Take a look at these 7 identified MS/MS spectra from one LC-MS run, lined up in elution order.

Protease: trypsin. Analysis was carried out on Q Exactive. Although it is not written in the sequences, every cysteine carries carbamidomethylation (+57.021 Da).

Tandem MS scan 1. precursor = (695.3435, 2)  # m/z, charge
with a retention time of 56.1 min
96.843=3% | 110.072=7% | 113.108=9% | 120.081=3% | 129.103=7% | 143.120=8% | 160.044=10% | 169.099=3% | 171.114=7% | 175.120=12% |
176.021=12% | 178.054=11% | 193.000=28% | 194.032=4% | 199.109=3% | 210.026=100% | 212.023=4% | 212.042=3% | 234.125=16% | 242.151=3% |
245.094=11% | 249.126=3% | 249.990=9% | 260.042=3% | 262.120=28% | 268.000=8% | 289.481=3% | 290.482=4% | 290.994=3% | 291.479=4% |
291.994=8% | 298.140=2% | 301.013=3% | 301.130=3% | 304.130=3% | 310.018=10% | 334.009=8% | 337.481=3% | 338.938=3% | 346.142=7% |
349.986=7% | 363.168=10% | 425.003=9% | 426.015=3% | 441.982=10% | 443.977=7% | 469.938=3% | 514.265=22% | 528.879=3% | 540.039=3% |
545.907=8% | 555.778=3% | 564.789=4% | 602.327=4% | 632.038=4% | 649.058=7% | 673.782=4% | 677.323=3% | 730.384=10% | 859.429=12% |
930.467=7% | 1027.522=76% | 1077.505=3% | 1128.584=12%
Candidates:
#1 NFTPAEQAEQVR (99%)
Precursor error: +2.9 ppm
Explained intensity: 37%
Cleavages seen: 7 of 11
Fragment annotation: 120.081 (immonium F) | 175.120 (y1) | 234.125 (a2) | 245.094 (b2-NH3) | 262.120 (b2) | 298.140 (int(PAE)) | 346.142 (b3-NH3) | 363.168 (b3) | 514.265 (y9²⁺) | 555.778 (y10-H2O²⁺) | 564.789 (y10²⁺) | 602.327 (y5) | 730.384 (y6) | 859.429 (y7) | 930.467 (y8) | 1027.522 (y9)

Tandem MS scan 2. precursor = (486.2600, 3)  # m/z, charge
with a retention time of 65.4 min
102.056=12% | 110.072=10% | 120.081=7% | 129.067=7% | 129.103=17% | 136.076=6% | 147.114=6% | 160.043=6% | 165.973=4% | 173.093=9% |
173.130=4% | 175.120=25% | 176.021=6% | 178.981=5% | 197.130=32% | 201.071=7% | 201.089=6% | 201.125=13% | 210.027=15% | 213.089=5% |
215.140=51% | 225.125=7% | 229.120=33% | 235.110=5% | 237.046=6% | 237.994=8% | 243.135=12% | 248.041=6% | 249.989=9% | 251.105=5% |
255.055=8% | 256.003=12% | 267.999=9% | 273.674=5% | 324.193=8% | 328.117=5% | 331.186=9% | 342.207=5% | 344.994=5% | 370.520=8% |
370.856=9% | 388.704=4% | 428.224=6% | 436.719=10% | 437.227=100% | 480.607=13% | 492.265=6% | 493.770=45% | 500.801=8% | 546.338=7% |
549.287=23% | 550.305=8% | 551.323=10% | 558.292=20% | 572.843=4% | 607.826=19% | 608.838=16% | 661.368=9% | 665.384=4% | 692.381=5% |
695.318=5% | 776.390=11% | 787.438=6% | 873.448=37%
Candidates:
#1 EIVELPDDKKDR (99%)
Precursor error: +0.9 ppm
Explained intensity: 59%
Cleavages seen: 8 of 11
Fragment annotation: 102.056 (a1) | 175.120 (y1) | 201.125 (int(VE-CO)) | 213.089 (int(PD)) | 215.140 (a2) | 225.125 (b2-H2O) | 229.120 (int(VE)) | 243.135 (b2) | 273.674 (y4²⁺) | 324.193 (b3-H2O) | 328.117 (int(PDD)) | 331.186 (y5²⁺) | 342.207 (b3) | 388.704 (y6²⁺) | 428.224 (y7-H2O²⁺) | 437.227 (y7²⁺) | 493.770 (y8²⁺) | 546.338 (y4) | 549.287 (y9-H2O²⁺) | 558.292 (y9²⁺) | 607.826 (y10²⁺) | 661.368 (y5) | 776.390 (y6) | 873.448 (y7)

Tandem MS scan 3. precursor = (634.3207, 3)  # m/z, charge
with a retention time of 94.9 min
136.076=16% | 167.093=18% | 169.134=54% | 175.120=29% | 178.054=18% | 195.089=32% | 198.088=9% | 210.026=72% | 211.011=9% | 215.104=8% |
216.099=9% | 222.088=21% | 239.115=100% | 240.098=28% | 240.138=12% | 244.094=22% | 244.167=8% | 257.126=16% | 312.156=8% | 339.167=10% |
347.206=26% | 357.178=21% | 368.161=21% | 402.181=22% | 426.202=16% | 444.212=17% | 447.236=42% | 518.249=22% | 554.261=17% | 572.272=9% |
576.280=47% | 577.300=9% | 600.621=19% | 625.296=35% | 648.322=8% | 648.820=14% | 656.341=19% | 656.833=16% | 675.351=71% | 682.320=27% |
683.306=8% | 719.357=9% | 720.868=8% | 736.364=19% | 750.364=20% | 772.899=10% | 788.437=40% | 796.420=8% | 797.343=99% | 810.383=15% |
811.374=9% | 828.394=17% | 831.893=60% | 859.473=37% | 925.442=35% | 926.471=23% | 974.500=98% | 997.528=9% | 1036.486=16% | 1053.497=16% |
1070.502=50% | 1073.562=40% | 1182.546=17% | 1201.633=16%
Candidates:
#1 QDLSQQQVDALVEHYK (99%)
Precursor error: +4.0 ppm
Explained intensity: 40%
Cleavages seen: 12 of 15
Fragment annotation: 136.076 (immonium Y) | 216.099 (a2) | 244.094 (b2) | 339.167 (b3-H2O) | 357.178 (b3) | 426.202 (b4-H2O) | 444.212 (b4) | 447.236 (y3) | 554.261 (b5-H2O) | 572.272 (b5) | 576.280 (y4) | 656.341 (y11-H2O²⁺) | 656.833 (y11-NH3²⁺) | 675.351 (y5) | 682.320 (b6-H2O) | 683.306 (b6-NH3) | 720.868 (y12-NH3²⁺) | 772.899 (y13²⁺) | 788.437 (y6) | 810.383 (b7-H2O) | 811.374 (b7-NH3) | 828.394 (b7) | 859.473 (y7) | 974.500 (y8) | 1073.562 (y9) | 1201.633 (y10)
Probable second peptide in the scan: THYGFLEQKGDYDTAR, charge 3, m/z 634.30; its peaks: 175.120 (y1) | 239.115 (b2) | 347.206 (y3) | 402.181 (b3) | 625.296 (y5) | 719.357 (b6) | 797.343 (y7) | 925.442 (y8) | 1053.497 (y9) | 1182.546 (y10)

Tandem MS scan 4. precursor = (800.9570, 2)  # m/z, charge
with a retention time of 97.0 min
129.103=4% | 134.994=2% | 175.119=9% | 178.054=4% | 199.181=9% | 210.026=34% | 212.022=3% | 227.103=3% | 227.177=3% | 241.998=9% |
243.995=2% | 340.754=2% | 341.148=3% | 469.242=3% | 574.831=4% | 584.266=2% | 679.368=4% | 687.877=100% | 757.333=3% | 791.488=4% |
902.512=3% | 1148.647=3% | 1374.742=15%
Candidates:
#1 LIPENKDLVEKFR (90%)
Precursor error: +0.6 ppm
Explained intensity: 70%
Cleavages seen: 4 of 12
Fragment annotation: 175.119 (y1) | 199.181 (a2) | 227.103 (int(PE)) | 227.177 (b2) | 341.148 (int(PEN)) | 469.242 (int(PENK)) | 574.831 (y9²⁺) | 679.368 (y11-NH3²⁺) | 687.877 (y11²⁺) | 791.488 (y6) | 1148.647 (y9) | 1374.742 (y11)

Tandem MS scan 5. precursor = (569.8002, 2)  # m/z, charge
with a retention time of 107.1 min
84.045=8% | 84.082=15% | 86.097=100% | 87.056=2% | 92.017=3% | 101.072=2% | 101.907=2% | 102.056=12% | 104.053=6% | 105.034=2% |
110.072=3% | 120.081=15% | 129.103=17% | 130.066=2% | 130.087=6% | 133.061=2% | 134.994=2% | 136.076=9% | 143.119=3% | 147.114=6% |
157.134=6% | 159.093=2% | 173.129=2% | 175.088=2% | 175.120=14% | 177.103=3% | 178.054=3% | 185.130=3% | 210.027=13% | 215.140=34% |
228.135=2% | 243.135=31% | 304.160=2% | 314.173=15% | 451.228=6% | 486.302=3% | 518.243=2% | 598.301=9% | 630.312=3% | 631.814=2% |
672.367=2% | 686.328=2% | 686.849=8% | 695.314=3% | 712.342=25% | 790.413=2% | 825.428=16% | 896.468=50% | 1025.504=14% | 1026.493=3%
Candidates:
#1 LEALNFFER (99%)
Precursor error: +3.5 ppm
Explained intensity: 74%
Cleavages seen: 8 of 8
Fragment annotation: 84.045 (immonium E-H2O) | 86.097 (immonium L/I) | 87.056 (immonium N) | 102.056 (immonium E) | 120.081 (immonium F) | 157.134 (int(AL-CO)) | 175.120 (y1) | 185.130 (int(AL)) | 215.140 (a2) | 228.135 (int(LN)) | 243.135 (b2) | 304.160 (y2) | 314.173 (b3) | 451.228 (y3) | 598.301 (y4) | 695.314 (y5-NH3) | 712.342 (y5) | 825.428 (y6) | 896.468 (y7) | 1025.504 (y8)

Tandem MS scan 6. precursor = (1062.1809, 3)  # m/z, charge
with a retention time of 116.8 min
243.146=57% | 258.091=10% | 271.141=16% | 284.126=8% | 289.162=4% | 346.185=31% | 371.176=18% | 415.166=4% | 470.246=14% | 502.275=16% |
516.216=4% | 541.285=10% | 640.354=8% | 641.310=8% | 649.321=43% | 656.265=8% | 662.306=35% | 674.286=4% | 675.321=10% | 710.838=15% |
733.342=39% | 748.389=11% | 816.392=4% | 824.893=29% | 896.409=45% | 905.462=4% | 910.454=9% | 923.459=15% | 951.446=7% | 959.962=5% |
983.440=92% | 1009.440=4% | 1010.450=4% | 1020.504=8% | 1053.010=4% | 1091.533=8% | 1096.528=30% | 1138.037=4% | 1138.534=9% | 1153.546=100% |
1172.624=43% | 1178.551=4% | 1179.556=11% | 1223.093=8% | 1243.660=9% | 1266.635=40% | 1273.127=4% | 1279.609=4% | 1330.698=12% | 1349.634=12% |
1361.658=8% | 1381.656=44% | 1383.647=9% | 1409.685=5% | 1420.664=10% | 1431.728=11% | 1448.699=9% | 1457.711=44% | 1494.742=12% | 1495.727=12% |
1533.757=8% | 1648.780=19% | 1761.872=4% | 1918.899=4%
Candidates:
#1 GGGVPCLVAVHQDASGNALDLGLSYACGVGGGR (99%)
Precursor error: +0.6 ppm
Explained intensity: 67%
Cleavages seen: 18 of 32
Fragment annotation: 243.146 (a4) | 258.091 (int(PC)) | 271.141 (b4) | 289.162 (y3) | 346.185 (y4) | 371.176 (int(PCL)) | 470.246 (int(VPCL)) | 502.275 (y6) | 541.285 (int(PCLVA)) | 640.354 (int(PCLVAV)) | 641.310 (b7) | 662.306 (y7) | 733.342 (y8) | 896.409 (y9) | 951.446 (b20-NH3²⁺) | 959.962 (b20²⁺) | 983.440 (y10) | 1096.528 (y11) | 1138.037 (y23²⁺) | 1138.534 (y23²⁺ iso1) | 1153.546 (y12) | 1178.551 (y24-H2O²⁺) | 1223.093 (y25²⁺) | 1266.635 (y13) | 1361.658 (b14) | 1381.656 (y14) | 1448.699 (b15) | 1457.711 (y29²⁺) | 1494.742 (y15) | 1918.899 (b20)

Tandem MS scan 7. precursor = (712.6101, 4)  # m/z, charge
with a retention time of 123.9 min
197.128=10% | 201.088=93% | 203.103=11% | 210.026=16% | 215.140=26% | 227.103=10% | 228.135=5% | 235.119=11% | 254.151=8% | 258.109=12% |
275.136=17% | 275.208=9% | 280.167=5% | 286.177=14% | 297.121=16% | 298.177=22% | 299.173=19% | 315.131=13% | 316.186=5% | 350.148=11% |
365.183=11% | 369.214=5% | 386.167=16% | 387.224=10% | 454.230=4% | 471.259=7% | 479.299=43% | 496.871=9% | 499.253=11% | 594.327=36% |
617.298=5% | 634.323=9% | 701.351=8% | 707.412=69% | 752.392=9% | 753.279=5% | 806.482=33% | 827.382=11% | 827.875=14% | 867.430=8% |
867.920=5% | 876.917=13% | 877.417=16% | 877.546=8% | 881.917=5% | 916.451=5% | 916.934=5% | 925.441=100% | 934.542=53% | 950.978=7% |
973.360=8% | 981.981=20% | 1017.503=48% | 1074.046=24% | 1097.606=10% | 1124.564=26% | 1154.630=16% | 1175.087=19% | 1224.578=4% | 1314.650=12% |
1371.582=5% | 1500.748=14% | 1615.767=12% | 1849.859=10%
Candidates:
#1 AEGQLTTIALPHDWCGYGAVIDGFKK (99%)
Precursor error: +1.8 ppm
Explained intensity: 84%
Cleavages seen: 21 of 25
Fragment annotation: 197.128 (int(LT-H2O)) | 201.088 (b2) | 203.103 (int(TT)) | 215.140 (int(LT)) | 228.135 (int(GAV)) | 235.119 (int(PH)) | 258.109 (b3) | 275.208 (y2) | 286.177 (int(TIA)) | 297.121 (int(EGQ-H2O)) | 298.177 (int(LTT-H2O)) | 299.173 (int(GQL)) | 315.131 (int(EGQ)) | 316.186 (int(LTT)) | 350.148 (int(PHD)) | 386.167 (b4) | 387.224 (int(TTIA)) | 471.259 (a5) | 479.299 (y4) | 499.253 (b5) | 594.327 (y5) | 617.298 (y16³⁺) | 701.351 (b7) | 707.412 (y6) | 753.279 (int(PHDWCG)) | 806.482 (y7) | 867.920 (y15-H2O²⁺) | 876.917 (y15²⁺) | 877.417 (y15²⁺ iso1) | 916.934 (y16-NH3²⁺) | 925.441 (y16²⁺) | 934.542 (y9) | 981.981 (y17²⁺) | 1017.503 (y18²⁺) | 1074.046 (y19²⁺) | 1097.606 (y10) | 1124.564 (y20²⁺) | 1154.630 (y11) | 1175.087 (y21²⁺) | 1314.650 (y12) | 1500.748 (y13) | 1615.767 (y14) | 1849.859 (y16)